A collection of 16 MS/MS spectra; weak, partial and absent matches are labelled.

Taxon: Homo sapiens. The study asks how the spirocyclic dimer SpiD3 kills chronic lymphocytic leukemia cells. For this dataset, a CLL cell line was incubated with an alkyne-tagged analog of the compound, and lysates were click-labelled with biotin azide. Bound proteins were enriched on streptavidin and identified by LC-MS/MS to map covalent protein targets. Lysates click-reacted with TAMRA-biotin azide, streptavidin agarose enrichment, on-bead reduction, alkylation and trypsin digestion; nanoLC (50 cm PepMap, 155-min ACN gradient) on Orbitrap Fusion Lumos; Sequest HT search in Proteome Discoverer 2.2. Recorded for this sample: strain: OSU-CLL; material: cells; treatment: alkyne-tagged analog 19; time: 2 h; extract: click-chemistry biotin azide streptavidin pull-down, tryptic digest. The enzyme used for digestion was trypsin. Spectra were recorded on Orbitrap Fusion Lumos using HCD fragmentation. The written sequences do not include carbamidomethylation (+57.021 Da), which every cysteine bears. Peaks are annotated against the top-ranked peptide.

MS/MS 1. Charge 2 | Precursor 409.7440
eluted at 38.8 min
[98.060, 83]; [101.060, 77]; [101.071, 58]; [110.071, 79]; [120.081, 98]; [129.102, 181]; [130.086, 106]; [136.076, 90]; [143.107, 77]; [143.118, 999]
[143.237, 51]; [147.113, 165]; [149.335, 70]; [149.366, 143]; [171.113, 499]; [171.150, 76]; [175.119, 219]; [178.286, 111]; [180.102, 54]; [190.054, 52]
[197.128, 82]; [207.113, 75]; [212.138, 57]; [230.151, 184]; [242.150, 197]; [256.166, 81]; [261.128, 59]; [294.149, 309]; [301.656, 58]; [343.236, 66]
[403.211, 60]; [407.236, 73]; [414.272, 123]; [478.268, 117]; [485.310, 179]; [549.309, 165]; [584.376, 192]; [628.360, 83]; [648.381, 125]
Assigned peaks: 147.113 y1+ +K, 294.149 y2+ +M(+15.99), 407.236 y3+ +L, 478.268 y4+ +A, 549.309 y5+ +A, 648.381 y6+ +V, 171.113 b2+ +AV, 129.102 y1-H2O+, 130.086 y1-NH3+, 230.151 y2-CH4SO+, 343.236 y3-CH4SO+, 414.272 y4-CH4SO+, 485.310 y5-CH4SO+, 584.376 y6-CH4SO+, 143.118 a2+, 242.150 int VAA, 256.166 int AAL, 261.128 int LM(+15.99)
First choice: AVVAALM(+15.99)K
Confidence in the match: 99%
Chemical formula: C36H67N9O10S
Calculated monoisotopic mass: 817.4732 Da
Backbone bonds with an ion: 6 of 7
Protein match: Signal recognition particle receptor subunit alpha (SRPRA, P08240)
Observed mass: 817.473 Da

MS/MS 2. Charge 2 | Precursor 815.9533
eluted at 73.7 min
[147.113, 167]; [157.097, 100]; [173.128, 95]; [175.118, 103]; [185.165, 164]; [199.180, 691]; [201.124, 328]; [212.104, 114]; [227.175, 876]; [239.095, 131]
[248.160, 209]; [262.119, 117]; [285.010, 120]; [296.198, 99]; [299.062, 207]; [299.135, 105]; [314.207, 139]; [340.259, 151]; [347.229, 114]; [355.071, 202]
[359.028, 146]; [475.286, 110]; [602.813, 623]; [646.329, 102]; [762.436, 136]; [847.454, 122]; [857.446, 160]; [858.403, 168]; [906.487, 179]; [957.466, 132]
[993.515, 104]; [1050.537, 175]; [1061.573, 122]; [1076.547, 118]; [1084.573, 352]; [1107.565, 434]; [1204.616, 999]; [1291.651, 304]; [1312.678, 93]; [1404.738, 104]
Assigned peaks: 147.113 y1+ +K, 248.160 y2+ +T, 347.229 y3+ +V, 475.286 y4+ +Q, 762.436 y7+ +SSL, 906.487 y9+ +GS, 993.515 y10+ +S, 1050.537 y11+ +G, 1107.565 y12+ +G, 1204.616 y13+ +P, 602.813 y13++, 1291.651 y14+ +S, 646.329 y14++, 1404.738 y15+ +L, 227.175 b2+ +LL, 340.259 b3+ +L, 199.180 a2+, 173.128 int LS-CO, 201.124 int LS, 212.104 int PGG, 296.198 int LLS-H2O, 299.135 int SPGG, 314.207 int LLS
First choice: LLLSPGGSGSSSLQVTK
Confidence in the match: 99%
Chemical formula: C70H123N19O25
Calculated monoisotopic mass: 1629.8938 Da
Backbone bonds with an ion: 12 of 16
Protein match: Transport and Golgi organization protein 6 homolog (TANGO6, Q9C0B7)
Observed mass: 1629.892 Da

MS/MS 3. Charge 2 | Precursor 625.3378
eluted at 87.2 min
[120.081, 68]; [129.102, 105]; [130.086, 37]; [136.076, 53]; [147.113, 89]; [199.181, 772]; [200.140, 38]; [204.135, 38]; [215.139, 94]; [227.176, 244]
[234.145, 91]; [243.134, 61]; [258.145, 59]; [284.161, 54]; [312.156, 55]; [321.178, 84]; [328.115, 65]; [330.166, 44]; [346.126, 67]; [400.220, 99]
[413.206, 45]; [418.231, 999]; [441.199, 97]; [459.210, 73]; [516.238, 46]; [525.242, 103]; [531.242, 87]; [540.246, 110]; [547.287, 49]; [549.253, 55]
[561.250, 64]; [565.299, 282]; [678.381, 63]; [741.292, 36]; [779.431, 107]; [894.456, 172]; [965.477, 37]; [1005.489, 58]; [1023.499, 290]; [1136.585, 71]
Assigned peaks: 147.113 y1+ +K, 234.145 y2+ +S, 321.178 y3+ +S, 418.231 y4+ +P, 565.299 y5+ +F, 678.381 y6+ +L, 779.431 y7+ +T, 894.456 y8+ +D, 1023.499 y9+ +E, 1136.585 y10+ +L, 227.176 b2+ +LL, 129.102 y1-H2O+, 130.086 y1-NH3+, 400.220 y4-H2O+, 547.287 y5-H2O+, 1005.489 y9-H2O+, 199.181 a2+, 215.139 int TL, 243.134 int LE, 312.156 int DTL-H2O, 328.115 int EDT-H2O, 330.166 int DTL, 346.126 int EDT, 459.210 int LEDT, 120.081 immonium F
First choice: LLEDTLFPSSK
Confidence in the match: 99%
Chemical formula: C57H92N12O19
Calculated monoisotopic mass: 1248.6602 Da
Backbone bonds with an ion: 10 of 10
Protein match: Chromosome alignment-maintaining phosphoprotein 1 (CHAMP1, Q96JM3)
Observed mass: 1248.661 Da

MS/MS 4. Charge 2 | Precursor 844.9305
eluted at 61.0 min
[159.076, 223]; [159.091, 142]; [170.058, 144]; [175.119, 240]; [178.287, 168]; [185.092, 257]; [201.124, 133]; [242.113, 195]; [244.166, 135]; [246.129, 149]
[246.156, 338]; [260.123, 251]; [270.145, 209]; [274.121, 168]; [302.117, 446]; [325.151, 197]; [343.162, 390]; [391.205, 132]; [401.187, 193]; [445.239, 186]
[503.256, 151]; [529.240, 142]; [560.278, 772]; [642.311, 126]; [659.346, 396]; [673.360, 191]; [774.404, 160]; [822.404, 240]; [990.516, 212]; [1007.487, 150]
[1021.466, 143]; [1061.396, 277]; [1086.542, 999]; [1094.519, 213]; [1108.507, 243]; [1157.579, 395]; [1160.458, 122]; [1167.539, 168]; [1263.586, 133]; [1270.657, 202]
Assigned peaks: 244.166 y2+ +PK, 445.239 y4+ +SN, 560.278 y5+ +D, 673.360 y6+ +L, 774.404 y7+ +T, 1086.542 y10+ +PSQ, 1157.579 y11+ +A, 1270.657 y12+ +L, 302.117 b3-H2O+, 401.187 b4-H2O+, 642.311 int PSQTLD
First choice: MSTVLAPSQTLDSNPK
Confidence in the match: 99%
Chemical formula: C71H121N19O26S
Calculated monoisotopic mass: 1687.8451 Da
Backbone bonds with an ion: 8 of 15
Protein match: Protein TESPA1 (TESPA1, A2RU30)
Observed mass: 1687.846 Da

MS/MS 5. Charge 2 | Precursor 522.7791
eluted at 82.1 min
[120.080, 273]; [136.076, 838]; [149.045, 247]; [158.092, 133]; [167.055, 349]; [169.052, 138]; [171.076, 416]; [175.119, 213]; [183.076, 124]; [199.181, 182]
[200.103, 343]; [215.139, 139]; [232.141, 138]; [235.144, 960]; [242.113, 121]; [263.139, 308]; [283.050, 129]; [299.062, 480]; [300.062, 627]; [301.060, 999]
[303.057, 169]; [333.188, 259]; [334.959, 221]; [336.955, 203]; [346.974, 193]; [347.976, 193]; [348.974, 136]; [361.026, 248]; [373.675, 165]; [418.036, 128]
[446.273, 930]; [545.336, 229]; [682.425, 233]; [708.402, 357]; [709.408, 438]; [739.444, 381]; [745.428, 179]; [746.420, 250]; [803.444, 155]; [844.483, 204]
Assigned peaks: 175.119 y1+ +R, 746.420 y6+, 803.444 y7+ +G, 171.076 b2+ +(+42.01)-AG, 242.113 b3+ +A, 158.092 y1-NH3+, 682.425 y6-CH4SO+, 739.444 y7-CH4SO+
First choice: (+42.01)-AGAGPTM(+15.99)LLR
Confidence in the match: 90%
Chemical formula: C44H77N13O14S
Calculated monoisotopic mass: 1043.5434 Da
Backbone bonds with an ion: 4 of 9
Protein match: N-alpha-acetyltransferase 38, NatC auxiliary subunit (NAA38, Q9BRA0)
Observed mass: 1043.544 Da

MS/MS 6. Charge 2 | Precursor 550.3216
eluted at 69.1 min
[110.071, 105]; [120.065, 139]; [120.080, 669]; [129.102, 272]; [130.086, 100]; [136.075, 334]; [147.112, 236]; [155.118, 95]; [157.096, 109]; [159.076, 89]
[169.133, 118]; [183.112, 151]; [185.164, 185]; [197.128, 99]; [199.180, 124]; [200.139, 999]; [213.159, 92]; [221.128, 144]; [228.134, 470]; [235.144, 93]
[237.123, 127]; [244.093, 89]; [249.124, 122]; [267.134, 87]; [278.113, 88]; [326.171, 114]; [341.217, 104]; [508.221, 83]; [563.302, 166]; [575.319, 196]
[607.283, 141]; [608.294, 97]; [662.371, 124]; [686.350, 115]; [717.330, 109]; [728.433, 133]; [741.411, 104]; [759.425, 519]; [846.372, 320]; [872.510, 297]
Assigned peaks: 147.112 y1+ +K, 563.302 y5+, 662.371 y6+ +V, 759.425 y7+ +P, 872.510 y8+ +L, 228.134 b2+ +NI, 341.217 b3+ +L, 129.102 y1-H2O+, 130.086 y1-NH3+, 741.411 y7-H2O+, 200.139 a2+, 169.133 int PV-CO, 197.128 int PV, 326.171 int PVE
First choice: NILPVESSLK
Confidence in the match: 99%
Chemical formula: C49H86N12O16
Calculated monoisotopic mass: 1098.6285 Da
Backbone bonds with an ion: 5 of 9
Protein match: Myocardin-related transcription factor A (MRTFA, Q969V6)
Observed mass: 1098.629 Da

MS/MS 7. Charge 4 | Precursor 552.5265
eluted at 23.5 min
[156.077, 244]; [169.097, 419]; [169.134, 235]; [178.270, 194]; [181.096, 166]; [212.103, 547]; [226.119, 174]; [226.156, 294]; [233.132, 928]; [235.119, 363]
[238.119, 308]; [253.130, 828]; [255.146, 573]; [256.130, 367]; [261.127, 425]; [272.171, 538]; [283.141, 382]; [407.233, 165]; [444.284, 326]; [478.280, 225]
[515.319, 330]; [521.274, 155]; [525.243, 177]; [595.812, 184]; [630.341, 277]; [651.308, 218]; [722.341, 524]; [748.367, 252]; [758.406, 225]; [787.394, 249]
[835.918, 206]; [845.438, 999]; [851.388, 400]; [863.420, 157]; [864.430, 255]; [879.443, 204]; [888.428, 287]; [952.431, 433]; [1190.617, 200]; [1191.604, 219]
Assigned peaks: 156.077 y1+ +H, 253.130 y2+ +P, 478.280 y4+ +PK, 1190.617 y11+, 595.812 y11++, 212.103 b3+ +GPG, 283.141 b4+ +A, 722.341 b9+, 235.119 y2-H2O+, 255.146 a4+, 226.119 int PGA, 238.119 int PAS-H2O, 256.130 int PAS
First choice: GPGAPASPSASHPQGLDTTPKPH
Confidence in the match: 90%
Chemical formula: C95H147N29O32
Calculated monoisotopic mass: 2206.0767 Da
Backbone bonds with an ion: 7 of 22
Protein match: Rho GTPase-activating protein 4 (ARHGAP4, P98171)
Observed mass: 2206.077 Da

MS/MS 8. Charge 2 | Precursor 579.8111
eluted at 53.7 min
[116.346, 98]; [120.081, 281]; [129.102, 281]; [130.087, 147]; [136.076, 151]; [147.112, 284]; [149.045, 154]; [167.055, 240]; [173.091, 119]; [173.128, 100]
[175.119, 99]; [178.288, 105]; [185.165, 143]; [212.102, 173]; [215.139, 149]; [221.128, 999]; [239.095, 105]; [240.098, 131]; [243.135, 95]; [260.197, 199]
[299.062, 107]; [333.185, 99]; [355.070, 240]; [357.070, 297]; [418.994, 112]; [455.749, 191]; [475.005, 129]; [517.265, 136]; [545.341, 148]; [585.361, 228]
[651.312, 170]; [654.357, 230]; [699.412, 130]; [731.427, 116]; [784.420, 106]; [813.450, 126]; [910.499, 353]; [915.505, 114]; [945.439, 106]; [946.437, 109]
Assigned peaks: 147.112 y1+ +K, 260.197 y2+ +L, 585.361 y5+ +PVE, 699.412 y6+ +N, 813.450 y7+ +N, 910.499 y8+ +P, 455.749 y8++, 129.102 y1-H2O+, 130.087 y1-NH3+, 221.128 a2+, 212.102 int PN, 215.139 int EL-CO, 243.135 int EL, 651.312 int PNNPVE, 120.081 immonium F
First choice: TFPNNPVELK
Confidence in the match: 99%
Chemical formula: C53H83N13O16
Calculated monoisotopic mass: 1157.6081 Da
Backbone bonds with an ion: 6 of 9
Protein match: Dystonin (DST, Q03001)
Observed mass: 1157.608 Da

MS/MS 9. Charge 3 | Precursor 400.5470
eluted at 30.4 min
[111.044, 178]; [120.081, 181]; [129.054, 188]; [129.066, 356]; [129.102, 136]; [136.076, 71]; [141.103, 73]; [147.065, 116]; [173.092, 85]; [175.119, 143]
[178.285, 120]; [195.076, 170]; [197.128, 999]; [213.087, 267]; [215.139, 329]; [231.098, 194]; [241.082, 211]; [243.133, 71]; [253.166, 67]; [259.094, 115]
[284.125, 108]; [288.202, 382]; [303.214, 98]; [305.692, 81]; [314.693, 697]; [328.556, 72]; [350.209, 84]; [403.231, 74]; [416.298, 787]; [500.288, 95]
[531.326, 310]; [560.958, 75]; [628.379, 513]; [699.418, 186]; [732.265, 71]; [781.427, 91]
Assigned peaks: 303.214 y2+ +RK, 416.298 y3+ +I, 531.326 y4+ +D, 628.379 y5+ +P, 314.693 y5++, 699.418 y6+ +A, 350.209 y6++, 243.133 b2+ +EI, 129.102 y1-H2O+, 215.139 a2+, 213.087 int PD, 231.098 int EE-CO, 241.082 int EE-H2O, 259.094 int EE, 284.125 int APD
First choice: EIEEAPDIRK
Confidence in the match: 99%
Chemical formula: C51H86N14O19
Calculated monoisotopic mass: 1198.6194 Da
Backbone bonds with an ion: 6 of 9
Protein match: RNA polymerase II subunit A C-terminal domain phosphatase (CTDP1, Q9Y5B0)
Observed mass: 1198.619 Da

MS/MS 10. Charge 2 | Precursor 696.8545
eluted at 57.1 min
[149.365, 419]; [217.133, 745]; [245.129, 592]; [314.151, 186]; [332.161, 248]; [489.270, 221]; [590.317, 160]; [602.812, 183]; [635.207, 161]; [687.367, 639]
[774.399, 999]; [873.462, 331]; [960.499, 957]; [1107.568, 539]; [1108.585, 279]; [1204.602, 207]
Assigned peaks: 489.270 y5+, 590.317 y6+ +T, 687.367 y7+ +P, 774.399 y8+ +S, 873.462 y9+ +V, 960.499 y10+ +S, 1107.568 y11+ +F, 602.812 y12++ +P, 217.133 int PF-CO, 245.129 int PF, 314.151 int SPF-H2O, 332.161 int SPF
First choice: TSPFSVSPTGPSTK
Confidence in the match: 99%
Chemical formula: C61H97N15O22
Calculated monoisotopic mass: 1391.6933 Da
Backbone bonds with an ion: 8 of 13
Protein match: POU domain, class 2, transcription factor 2 (POU2F2, P09086)
Observed mass: 1391.694 Da

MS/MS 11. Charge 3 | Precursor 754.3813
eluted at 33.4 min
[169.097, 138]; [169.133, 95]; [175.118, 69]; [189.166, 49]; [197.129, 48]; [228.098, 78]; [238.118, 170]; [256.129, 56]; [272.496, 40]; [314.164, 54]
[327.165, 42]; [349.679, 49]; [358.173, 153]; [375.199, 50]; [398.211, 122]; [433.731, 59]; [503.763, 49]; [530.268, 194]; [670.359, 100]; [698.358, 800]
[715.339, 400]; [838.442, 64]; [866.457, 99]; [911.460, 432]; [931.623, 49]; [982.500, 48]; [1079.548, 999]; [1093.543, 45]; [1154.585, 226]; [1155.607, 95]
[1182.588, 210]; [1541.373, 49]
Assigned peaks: 175.118 y1+ +R, 375.199 y3+ +AE, 715.339 y7+, 358.173 y7++, 911.460 y9+ +PV, 982.500 y10+ +A, 1079.548 y11+ +P, 530.268 b6+, 314.164 b7++ +P, 698.358 b8+ +A, 349.679 b8++, 398.211 b9++ +P, 866.457 b10+ +A, 433.731 b10++, 1182.588 b14+, 503.763 b12-H2O++, 1093.543 b13-H2O+, 1154.585 a14+, 169.097 int AP, 169.133 int PV-CO, 197.129 int PV, 238.118 int PAS-H2O, 256.129 int PAS, 327.165 int APAS
First choice: RSSGAAPAPASASAPAPVPGGEAER
Confidence in the match: 90%
Chemical formula: C94H153N31O34
Calculated monoisotopic mass: 2260.1196 Da
Backbone bonds with an ion: 11 of 24
Protein match: Spastin (SPAST, Q9UBP0)
Observed mass: 2260.122 Da

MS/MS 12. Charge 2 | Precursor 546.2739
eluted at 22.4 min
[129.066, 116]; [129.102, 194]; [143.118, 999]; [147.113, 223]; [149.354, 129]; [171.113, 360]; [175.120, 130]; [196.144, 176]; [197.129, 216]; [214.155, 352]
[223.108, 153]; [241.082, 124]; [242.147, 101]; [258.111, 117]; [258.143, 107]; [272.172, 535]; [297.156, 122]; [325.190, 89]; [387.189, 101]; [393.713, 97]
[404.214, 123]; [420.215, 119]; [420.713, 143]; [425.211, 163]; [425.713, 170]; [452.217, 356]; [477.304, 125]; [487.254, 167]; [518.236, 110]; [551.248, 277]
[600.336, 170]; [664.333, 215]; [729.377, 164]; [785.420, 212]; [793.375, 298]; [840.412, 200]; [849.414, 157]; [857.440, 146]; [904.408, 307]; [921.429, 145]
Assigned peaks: 147.113 y1+ +K, 404.214 y3+ +QE, 551.248 y4+ +M(+15.99), 664.333 y5+ +I, 793.375 y6+ +E, 921.429 y7+ +Q, 171.113 b2+ +AV, 129.102 y1-H2O+, 258.143 y2-H2O+, 387.189 y3-NH3+, 487.254 y4-CH4SO+, 600.336 y5-CH4SO+, 729.377 y6-CH4SO+, 857.440 y7-CH4SO+, 904.408 y7-NH3+, 452.217 y7-H2O++, 143.118 a2+
First choice: AVQEIM(+15.99)QEK
Confidence in the match: 99%
Chemical formula: C45H78N12O17S
Calculated monoisotopic mass: 1090.5329 Da
Backbone bonds with an ion: 6 of 8
Protein match: Trifunctional purine biosynthetic protein adenosine-3 (GART, P22102)
Observed mass: 1090.533 Da

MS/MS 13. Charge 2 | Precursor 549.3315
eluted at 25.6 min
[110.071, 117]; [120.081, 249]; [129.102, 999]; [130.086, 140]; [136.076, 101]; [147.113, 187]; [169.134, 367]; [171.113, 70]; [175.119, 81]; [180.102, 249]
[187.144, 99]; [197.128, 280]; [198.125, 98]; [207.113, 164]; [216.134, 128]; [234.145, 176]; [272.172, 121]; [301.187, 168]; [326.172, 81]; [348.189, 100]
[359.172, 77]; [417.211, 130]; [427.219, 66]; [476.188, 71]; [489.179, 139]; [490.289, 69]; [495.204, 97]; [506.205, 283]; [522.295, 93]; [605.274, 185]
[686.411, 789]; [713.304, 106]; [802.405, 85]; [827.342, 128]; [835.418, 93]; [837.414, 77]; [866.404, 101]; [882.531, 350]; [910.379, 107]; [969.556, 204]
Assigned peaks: 147.113 y1+ +K, 490.289 y4+ +ETL, 686.411 y6+ +PV, 882.531 y8+ +PV, 969.556 y9+ +S, 216.134 b2+ +KS, 129.102 y1-H2O+, 130.086 y1-NH3+, 198.125 b2-H2O+, 326.172 int PVE, 427.219 int PVET, 522.295 int PVPVE
First choice: KSPVPVETLK
Confidence in the match: 99%
Chemical formula: C50H88N12O15
Calculated monoisotopic mass: 1096.6492 Da
Backbone bonds with an ion: 5 of 9
Protein match: Leucine-rich repeat flightless-interacting protein 1 (LRRFIP1, Q32MZ4)
Observed mass: 1096.648 Da

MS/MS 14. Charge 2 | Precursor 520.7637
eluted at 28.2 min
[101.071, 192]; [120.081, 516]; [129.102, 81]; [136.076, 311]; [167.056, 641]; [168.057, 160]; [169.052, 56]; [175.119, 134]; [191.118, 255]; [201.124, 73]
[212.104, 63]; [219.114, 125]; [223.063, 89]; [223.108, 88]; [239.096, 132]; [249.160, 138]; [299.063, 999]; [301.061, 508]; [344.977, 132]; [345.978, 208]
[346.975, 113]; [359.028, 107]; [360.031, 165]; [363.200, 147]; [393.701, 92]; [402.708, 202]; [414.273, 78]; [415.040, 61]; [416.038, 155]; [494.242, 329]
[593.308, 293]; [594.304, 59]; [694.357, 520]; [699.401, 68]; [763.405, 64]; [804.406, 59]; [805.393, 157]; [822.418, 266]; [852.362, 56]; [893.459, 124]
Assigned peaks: 175.119 y1+ +R, 363.200 y3+ +TS, 494.242 y4+ +M, 593.308 y5+ +V, 694.357 y6+ +T, 822.418 y7+ +Q, 893.459 y8+ +A, 219.114 b2+ +FA, 804.406 y7-H2O+, 805.393 y7-NH3+, 402.708 y7-H2O++, 191.118 a2+, 101.071 immonium Q, 120.081 immonium F
First choice: FAQTVMTSR
Confidence in the match: 99%
Chemical formula: C44H73N13O14S
Calculated monoisotopic mass: 1039.5121 Da
Backbone bonds with an ion: 7 of 8
Protein match: Interleukin-1 receptor-associated kinase 4 (IRAK4, Q9NWZ3)
Observed mass: 1039.513 Da

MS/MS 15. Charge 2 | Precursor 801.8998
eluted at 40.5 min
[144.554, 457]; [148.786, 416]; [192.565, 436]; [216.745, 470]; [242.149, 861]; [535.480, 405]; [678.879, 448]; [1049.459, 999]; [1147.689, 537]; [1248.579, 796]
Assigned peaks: 1049.459 y9+, 1248.579 y11+ +AQ, 242.149 b2+ +LQ
First choice: LQLAQTEACQDVAR
Confidence in the match: 60%
Observed mass: 1601.785 Da

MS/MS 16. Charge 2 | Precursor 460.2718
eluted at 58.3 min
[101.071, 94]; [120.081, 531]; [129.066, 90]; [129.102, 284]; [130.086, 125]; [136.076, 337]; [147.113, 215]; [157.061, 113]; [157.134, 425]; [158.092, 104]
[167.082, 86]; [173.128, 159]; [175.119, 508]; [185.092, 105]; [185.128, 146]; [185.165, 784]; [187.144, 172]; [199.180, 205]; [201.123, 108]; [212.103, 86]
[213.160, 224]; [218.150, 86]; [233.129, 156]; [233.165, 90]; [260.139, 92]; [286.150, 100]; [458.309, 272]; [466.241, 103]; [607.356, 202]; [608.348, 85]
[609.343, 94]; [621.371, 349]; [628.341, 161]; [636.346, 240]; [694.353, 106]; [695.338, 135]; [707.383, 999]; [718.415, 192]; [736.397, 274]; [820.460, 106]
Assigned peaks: 175.119 y1+ +R, 466.241 y3+ +YQ, 636.346 y5+ +GL, 707.383 y6+ +A, 820.460 y7+ +I, 213.160 b2+ +VI, 158.092 y1-NH3+, 286.150 y2-NH3+, 185.165 a2+, 129.066 int AG, 157.134 int IA-CO, 185.128 int IA, 101.071 immonium Q, 136.076 immonium Y
First choice: VIAGLYQR
Confidence in the match: 99%
Chemical formula: C42H70N12O11
Calculated monoisotopic mass: 918.5287 Da
Backbone bonds with an ion: 5 of 7
Protein match: DNA-dependent protein kinase catalytic subunit (PRKDC, P78527)
Observed mass: 918.529 Da